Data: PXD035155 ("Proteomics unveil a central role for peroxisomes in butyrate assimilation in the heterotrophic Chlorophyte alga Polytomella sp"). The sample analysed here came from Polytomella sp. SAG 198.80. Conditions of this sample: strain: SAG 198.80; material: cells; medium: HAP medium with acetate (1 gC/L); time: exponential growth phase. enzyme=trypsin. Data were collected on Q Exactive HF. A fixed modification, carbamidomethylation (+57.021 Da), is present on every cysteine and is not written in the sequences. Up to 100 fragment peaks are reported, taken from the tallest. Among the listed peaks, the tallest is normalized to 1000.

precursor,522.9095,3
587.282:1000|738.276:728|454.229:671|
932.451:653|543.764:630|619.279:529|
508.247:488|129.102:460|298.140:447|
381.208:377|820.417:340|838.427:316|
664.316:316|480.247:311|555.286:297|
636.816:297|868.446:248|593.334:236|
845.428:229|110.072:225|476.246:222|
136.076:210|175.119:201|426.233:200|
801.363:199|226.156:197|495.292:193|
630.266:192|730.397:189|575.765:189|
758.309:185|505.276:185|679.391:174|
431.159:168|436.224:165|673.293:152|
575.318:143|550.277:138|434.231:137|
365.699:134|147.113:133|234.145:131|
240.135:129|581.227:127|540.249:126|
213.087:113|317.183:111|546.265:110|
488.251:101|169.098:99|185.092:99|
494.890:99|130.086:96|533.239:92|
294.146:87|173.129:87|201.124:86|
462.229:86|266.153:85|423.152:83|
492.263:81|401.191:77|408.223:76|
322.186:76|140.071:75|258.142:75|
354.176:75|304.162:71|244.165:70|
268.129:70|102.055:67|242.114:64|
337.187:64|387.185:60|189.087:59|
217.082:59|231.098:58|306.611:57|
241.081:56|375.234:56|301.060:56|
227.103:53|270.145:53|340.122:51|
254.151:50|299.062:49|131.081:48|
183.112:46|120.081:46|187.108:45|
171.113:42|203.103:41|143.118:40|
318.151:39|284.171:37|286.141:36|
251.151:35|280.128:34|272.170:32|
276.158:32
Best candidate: ETVSAM(+15.99)SDHIVM(+15.99)SK
Assignment confidence: 0.99
Chemical formula: C63H107N17O25S2; Calculated mass: 1565.7065 Da; Backbone bonds with an ion: 11 of 13; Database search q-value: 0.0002; Source protein: Elongation factor Tu, chloroplastic (PPAR00522_LOCUS3207, A0A6U0UDS7); Residues: 568-581; Observed mass: 1565.707 Da
Annotation:
587.282	y11-CH4SO 2+
932.451	y8
543.764	y10-CH4SO 2+
619.279	y11 2+
508.247	y9-CH4SO 2+
129.102	y1-H2O
480.247	y4
593.334	y5
845.428	y7
110.072	imm(H)
730.397	y6
575.765	y10 2+
575.318	y5-H2O
365.699	y6 2+
147.113	y1
234.145	y2
540.249	y9 2+
213.087	b2-H2O
317.183	y3-CH4SO
130.086	y1-NH3
102.055	a1
231.098	b2
203.103	a2